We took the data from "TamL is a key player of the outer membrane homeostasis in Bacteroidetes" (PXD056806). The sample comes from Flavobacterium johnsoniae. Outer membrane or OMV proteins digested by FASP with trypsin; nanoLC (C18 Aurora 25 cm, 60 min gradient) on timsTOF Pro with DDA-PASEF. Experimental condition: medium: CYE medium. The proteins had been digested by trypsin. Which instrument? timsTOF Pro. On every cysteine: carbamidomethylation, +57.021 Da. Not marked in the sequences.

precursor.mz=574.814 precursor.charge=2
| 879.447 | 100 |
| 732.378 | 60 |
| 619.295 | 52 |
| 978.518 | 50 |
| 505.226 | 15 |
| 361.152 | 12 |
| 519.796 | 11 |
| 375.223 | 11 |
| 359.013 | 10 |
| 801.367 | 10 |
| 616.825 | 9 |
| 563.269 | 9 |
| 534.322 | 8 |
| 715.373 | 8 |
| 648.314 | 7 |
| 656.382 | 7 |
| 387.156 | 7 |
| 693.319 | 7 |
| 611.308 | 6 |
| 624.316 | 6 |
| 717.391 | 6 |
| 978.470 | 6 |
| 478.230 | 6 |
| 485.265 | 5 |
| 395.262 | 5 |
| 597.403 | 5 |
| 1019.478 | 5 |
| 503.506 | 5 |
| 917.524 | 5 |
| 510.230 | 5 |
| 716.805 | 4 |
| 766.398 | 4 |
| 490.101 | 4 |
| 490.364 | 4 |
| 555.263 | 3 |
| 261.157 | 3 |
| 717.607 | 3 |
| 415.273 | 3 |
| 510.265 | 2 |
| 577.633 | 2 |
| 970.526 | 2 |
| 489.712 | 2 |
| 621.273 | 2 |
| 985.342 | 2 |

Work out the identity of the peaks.
y(3) = 375.223; y(5) = 619.295; y(6) = 732.378; y(7) = 879.447; y(8) = 978.518

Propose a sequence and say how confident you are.
GIVFIDEIDK (near certain, 99%)

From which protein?
ATP-dependent Clp protease ATP-binding subunit ClpX (clpX, A0A1J7BT48), residues 174 to 183.